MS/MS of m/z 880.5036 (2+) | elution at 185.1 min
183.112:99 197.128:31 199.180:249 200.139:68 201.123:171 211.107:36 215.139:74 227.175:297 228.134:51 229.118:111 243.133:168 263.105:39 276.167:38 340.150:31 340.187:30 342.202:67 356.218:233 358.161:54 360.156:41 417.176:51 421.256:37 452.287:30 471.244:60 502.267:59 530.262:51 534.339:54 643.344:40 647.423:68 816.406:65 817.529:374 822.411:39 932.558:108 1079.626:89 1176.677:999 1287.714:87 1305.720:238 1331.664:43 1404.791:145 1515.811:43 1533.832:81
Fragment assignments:
y3+ 421.256
y4+ 534.339
y5+ 647.423
y7+ 817.529
y8+ 932.558
y9+ 1079.626
y10+ 1176.677
y11+ 1305.720
y12+ 1404.791
y13+ 1533.832
b2+ 227.175
b3+ 356.218
y11-H2O+ 1287.714
y13-H2O+ 1515.811
a2+ 199.180
int. EV-CO 201.123
int. EV-H2O 211.107
int. LE-CO 215.139
int. EV 229.118
int. LE 243.133
int. FD 263.105
int. EVE-H2O 340.150
int. LEV 342.202
int. EVE 358.161
int. PFD 360.156
int. PFDG 417.176
int. LEVE 471.244
int. PFDGI 530.262
int. PFDGII 643.344
Interpretation: ILEVEPFDGIIIFVR
Confidence: 0.99
Modified residues: none
Formula: C85H134N18O22
Error: +0.4 ppm
Bond coverage: 10 of 14
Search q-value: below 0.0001
Source protein: ATP-dependent RNA helicase DeaD (deaD-1, Q8KET5)
Position in protein: 260-274
Protein's organism: Chlorobaculum tepidum
Precursor neutral mass: 1758.993 Da

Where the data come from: Sample species: Chlorobaculum tepidum TLS. Conditions of this sample: material: whole cell lysate; time: 20 hours post incubation. enzyme=trypsin. The peptide ions were fragmented by HCD.